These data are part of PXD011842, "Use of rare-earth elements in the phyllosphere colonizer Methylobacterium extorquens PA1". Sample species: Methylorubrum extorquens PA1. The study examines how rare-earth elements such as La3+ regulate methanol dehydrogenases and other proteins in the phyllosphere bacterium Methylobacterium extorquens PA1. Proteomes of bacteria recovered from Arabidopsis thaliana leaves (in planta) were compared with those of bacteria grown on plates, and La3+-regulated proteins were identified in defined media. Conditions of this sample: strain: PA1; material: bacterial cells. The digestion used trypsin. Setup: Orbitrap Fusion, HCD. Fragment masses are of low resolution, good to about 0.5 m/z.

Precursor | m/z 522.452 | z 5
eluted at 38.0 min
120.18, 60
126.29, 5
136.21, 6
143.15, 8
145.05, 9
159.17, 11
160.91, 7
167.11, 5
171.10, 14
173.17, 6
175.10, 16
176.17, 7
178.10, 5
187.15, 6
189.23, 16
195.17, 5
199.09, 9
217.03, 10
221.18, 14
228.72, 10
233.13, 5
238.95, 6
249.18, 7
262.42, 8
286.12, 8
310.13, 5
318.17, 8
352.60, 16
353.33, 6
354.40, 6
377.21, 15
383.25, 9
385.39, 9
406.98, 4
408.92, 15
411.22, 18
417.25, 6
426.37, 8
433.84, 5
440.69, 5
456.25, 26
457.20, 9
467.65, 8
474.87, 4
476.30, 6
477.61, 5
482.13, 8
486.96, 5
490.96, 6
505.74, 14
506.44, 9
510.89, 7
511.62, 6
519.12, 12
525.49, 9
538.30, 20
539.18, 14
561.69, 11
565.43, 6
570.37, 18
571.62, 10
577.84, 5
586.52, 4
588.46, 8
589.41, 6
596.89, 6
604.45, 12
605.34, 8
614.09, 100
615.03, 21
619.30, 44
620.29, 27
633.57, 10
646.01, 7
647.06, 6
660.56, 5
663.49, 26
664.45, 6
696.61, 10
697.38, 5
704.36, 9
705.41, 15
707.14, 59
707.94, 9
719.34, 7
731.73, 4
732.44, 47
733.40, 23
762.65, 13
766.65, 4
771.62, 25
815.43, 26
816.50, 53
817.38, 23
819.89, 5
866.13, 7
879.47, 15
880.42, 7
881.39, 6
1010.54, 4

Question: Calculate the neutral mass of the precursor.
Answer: 2607.224 Da; that is (m/z − 1.00728) times 5.

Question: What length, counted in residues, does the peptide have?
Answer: 23 amino acid residues.

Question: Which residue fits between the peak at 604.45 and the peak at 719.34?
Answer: The match is aspartate (D): gap 114.89, residue mass 115.03.

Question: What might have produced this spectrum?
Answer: PRSDYLFTSESVSEGHPDKVSDR [very high, 99%]

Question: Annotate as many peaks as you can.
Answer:
175.10	y1
377.21	y3
189.23	y3++
476.30	y4
604.45	y5
719.34	y6
816.50	y7
408.92	y7++
1010.54	y9
505.74	y9++
570.37	y10++
614.09	y11++
663.49	y12++
707.14	y13++
771.62	y14++
171.10	b3++
456.25	b4
228.72	b4++
619.30	b5
310.13	b5++
732.44	b6
879.47	b7
704.36	a6
519.12	p-H2O^5
120.18	imm(F)
136.21	imm(Y)
457.20	b4 isotope
733.40	b6 isotope
817.38	y7 isotope
880.42	b7 isotope